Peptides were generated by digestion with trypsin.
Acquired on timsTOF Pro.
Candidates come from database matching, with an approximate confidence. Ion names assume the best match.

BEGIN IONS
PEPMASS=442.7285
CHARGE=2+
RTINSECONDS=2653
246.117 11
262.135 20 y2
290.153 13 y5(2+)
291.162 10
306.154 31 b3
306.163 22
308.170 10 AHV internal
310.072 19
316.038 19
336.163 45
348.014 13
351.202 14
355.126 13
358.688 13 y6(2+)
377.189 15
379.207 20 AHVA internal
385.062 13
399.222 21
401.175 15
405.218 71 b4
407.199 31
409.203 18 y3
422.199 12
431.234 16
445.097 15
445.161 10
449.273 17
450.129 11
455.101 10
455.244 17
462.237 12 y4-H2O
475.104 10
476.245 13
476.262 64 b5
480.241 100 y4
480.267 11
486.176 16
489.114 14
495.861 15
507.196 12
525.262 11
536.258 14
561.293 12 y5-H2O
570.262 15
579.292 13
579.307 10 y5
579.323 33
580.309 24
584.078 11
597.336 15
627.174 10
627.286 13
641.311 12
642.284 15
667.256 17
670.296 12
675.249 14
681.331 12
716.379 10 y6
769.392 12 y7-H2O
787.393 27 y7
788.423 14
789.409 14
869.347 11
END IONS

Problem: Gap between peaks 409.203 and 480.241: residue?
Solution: That is a gap of 71.038, so it matches alanine (A) (residue mass 71.037).

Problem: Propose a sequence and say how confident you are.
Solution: PAHVAFDK
Match probability: 0.95

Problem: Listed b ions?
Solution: b3, b4 and b5.

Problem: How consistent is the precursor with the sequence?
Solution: Against the calculated m/z of 442.7349, the error is -14.4 ppm.

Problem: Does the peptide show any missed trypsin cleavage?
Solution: No site was missed.